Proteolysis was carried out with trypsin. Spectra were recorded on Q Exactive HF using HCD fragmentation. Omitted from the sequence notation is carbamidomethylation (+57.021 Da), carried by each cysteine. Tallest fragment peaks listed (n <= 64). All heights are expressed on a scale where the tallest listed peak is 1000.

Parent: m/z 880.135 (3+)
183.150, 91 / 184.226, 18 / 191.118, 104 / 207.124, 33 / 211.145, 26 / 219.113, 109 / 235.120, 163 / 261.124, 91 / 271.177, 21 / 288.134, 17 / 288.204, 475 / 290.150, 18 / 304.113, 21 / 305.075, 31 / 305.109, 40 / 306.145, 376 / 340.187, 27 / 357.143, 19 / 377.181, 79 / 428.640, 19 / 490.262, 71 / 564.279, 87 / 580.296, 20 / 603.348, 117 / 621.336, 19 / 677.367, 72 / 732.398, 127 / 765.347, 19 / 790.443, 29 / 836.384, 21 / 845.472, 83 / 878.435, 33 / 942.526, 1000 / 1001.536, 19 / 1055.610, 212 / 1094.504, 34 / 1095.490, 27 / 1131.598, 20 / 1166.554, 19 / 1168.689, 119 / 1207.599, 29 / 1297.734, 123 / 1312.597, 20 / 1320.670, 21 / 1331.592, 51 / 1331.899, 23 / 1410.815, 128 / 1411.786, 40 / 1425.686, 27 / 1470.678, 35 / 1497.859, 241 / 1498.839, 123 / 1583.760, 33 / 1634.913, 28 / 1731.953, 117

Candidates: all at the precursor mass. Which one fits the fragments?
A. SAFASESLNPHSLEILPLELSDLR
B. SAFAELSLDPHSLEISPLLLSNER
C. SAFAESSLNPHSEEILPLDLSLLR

Choice A (SAFASESLNPHSLEILPLELSDLR). Count of matched b and y ions: 18 for A, 3 for B and 8 for C.

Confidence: 99%
Fragment annotation: 183.150 -> int LP-CO, 191.118 -> int AF-CO, 207.124 -> int PH-CO, 211.145 -> int LP, 219.113 -> int AF, 235.120 -> int PH, 271.177 -> y2-NH3, 288.134 -> b3-H2O, 288.204 -> y2, 290.150 -> int AFA, 304.113 -> int SES, 306.145 -> b3, 340.187 -> int PLE, 377.181 -> b4, 490.262 -> y4, 564.279 -> int PHSLE, 603.348 -> y5, 732.398 -> y6, 845.472 -> y7, 942.526 -> y8, 1055.610 -> y9, 1131.598 -> y20²⁺, 1168.689 -> y10, 1297.734 -> y11, 1410.815 -> y12, 1470.678 -> b14, 1497.859 -> y13, 1583.760 -> b15, 1634.913 -> y14, 1731.953 -> y15